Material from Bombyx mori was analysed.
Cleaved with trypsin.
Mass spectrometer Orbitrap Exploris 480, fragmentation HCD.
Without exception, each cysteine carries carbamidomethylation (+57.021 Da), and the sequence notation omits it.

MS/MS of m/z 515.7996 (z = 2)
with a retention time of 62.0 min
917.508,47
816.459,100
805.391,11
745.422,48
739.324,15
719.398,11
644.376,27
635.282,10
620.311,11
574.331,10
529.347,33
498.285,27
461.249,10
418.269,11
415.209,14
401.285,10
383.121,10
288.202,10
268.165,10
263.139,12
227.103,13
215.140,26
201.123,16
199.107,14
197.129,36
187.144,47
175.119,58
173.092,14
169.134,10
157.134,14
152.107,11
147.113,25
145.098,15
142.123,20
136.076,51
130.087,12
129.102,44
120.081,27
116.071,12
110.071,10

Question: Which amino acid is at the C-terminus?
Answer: That is arginine (R).

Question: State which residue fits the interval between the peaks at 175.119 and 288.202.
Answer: The observed gap, 113.083, agrees with the residue mass of leucine or isoleucine (L/I), 113.084.

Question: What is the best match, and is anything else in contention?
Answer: LTATDQLLR
Confidence in the match: near certain, 99%

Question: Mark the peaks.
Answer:
145.10: internal TA-CO
173.09: internal TA
175.12: y1
187.14: a2
197.13: b2-H2O
215.14: b2
268.17: b3-H2O
288.20: y2
401.29: y3
529.35: y4
644.38: y5
745.42: y6
816.46: y7
917.51: y8